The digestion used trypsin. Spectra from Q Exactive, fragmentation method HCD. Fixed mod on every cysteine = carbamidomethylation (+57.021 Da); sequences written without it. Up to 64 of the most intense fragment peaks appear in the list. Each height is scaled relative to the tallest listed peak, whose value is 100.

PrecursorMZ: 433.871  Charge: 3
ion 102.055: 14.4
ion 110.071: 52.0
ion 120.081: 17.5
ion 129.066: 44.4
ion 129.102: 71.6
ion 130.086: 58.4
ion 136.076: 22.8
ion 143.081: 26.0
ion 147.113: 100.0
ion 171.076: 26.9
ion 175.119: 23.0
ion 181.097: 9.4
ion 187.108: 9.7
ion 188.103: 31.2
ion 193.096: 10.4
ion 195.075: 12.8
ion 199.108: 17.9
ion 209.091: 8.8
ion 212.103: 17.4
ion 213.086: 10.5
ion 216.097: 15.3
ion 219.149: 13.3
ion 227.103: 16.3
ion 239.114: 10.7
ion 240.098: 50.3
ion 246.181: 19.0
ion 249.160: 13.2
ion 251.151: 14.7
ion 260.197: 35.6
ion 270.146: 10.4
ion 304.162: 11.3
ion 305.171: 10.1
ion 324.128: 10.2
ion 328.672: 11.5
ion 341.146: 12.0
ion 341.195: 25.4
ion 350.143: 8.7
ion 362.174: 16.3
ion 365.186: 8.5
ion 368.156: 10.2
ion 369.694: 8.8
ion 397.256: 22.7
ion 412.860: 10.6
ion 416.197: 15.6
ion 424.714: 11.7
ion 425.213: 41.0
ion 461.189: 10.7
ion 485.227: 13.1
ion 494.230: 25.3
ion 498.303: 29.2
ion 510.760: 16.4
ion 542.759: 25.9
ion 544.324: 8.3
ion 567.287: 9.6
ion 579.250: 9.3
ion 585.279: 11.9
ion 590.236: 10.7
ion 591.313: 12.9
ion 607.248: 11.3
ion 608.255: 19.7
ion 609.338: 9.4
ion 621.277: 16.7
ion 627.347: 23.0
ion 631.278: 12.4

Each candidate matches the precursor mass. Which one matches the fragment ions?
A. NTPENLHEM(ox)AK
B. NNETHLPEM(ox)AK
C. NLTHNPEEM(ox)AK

The answer is A. Number of matched b and y ions: 6 for A, 3 for B and 3 for C.

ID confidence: secure
Assignments: imm. E = 102.055 | imm. H = 110.071 | y1-H2O = 129.102 | y1-NH3 = 130.086 | y1 = 147.113 | a2 = 188.103 | b2 = 216.097 | int PEN = 341.146 | y9+++ = 362.174 | y3 = 365.186 | y8-H2O++ = 485.227 | y4 = 494.230 | y9-CH4SO++ = 510.760 | y9++ = 542.759 | y5-CH4SO = 567.287 | y5 = 631.278